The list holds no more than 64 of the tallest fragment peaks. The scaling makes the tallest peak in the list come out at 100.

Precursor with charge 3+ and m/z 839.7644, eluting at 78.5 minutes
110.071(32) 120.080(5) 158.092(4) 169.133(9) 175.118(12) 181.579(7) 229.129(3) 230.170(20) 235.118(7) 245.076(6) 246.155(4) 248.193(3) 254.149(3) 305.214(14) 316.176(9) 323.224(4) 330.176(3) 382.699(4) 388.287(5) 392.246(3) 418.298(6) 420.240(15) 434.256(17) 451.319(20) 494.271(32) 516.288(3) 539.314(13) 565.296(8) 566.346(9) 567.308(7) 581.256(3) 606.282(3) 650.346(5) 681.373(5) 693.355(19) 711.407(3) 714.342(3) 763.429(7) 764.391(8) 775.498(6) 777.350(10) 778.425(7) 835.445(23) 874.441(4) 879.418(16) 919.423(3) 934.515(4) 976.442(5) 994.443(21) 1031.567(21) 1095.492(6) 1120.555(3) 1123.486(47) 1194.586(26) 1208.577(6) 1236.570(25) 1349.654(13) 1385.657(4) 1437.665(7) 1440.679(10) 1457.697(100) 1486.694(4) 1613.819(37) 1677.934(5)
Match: [+304.2071]-EMQADDELLHPVGPDDK[+304.2071]
Confidence: 0.99
Mods: a TMTpro tag on the N-terminus and a TMTpro tag on K17
Chemical formula: C96[13C]14H175N23[15N]4O37S
Explained intensity: 46%
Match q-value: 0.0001
From protein: Serine/threonine-protein kinase RIO2 (Riok2, Q9CQS5)
Residues: 308-324
Protein's organism: Mus musculus
Order taken from the database: none
Peak identities:
| m/z | ion |
|---|---|
| 451.32 | y1 +K[+304.2071] |
| 566.35 | y2 +D |
| 681.37 | y3 +D |
| 778.43 | y4 +P |
| 835.45 | y5 +G |
| 934.52 | y6 +V |
| 1031.57 | y7 +P |
| 516.29 | y7^2 |
| 434.26 | b1 +[+304.2071]-E |
| 565.30 | b2 +M |
| 693.36 | b3 +Q |
| 764.39 | b4 +A |
| 879.42 | b5 +D |
| 994.44 | b6 +D |
| 1123.49 | b7 +E |
| 1236.57 | b8 +L |
| 1349.65 | b9 +L |
| 976.44 | b6-H2O |
| 1095.49 | a7 |
| 1208.58 | a8 |
| 235.12 | int. HP |
| 245.08 | int. DE |
| 254.15 | int. PVG |
| 581.26 | int. PVGPDD |
| 110.07 | immonium H |
| 305.21 | intact tag |

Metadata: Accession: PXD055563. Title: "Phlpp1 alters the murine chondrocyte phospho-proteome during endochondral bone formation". Biological source: Mus musculus. Sample details: material: chondrocytes; extract: total protein (unenriched); fraction: 12. The sample was digested using trypsin. Recorded on Orbitrap Fusion Lumos.